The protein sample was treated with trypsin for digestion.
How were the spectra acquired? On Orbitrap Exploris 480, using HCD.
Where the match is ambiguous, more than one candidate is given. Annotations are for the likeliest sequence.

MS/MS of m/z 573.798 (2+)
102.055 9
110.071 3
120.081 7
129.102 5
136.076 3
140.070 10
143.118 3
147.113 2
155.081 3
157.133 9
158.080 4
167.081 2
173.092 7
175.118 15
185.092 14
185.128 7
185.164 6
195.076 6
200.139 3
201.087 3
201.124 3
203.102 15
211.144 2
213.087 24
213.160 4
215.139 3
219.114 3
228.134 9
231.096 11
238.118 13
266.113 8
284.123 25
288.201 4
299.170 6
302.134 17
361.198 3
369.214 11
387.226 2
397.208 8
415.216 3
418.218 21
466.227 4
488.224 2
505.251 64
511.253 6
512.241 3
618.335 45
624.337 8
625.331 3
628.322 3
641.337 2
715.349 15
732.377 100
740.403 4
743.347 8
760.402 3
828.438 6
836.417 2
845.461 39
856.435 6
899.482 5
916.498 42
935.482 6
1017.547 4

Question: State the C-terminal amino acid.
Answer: Arginine [R].

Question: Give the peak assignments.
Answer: 102.055 a1, 155.081 internal-TA-H2O, 157.133 internal-AL-CO, 173.092 internal-TA, 175.118 y1, 185.128 internal-AL, 200.139 internal-LN-CO, 201.124 internal-LS, 203.102 a2, 213.087 b2-H2O, 228.134 internal-LN, 231.096 b2, 284.123 b3-H2O, 299.170 internal-ALN, 302.134 b3, 361.198 y2, 387.226 a4, 397.208 b4-H2O, 415.216 b4, 418.218 y3, 488.224 y4-NH3, 505.251 y4, 511.253 b5-H2O, 618.335 y5, 624.337 b6-H2O, 715.349 y6-NH3, 732.377 y6, 828.438 y7-NH3, 845.461 y7, 916.498 y8, 1017.547 y9

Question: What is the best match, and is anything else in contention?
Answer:
  ETALNLSGWR, 0.99

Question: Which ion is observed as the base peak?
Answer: Ion: y6. m/z: 732.377. Corresponds to the last 6 residues (NLSGWR), charge 1+.

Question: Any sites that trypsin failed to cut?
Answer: Zero missed sites.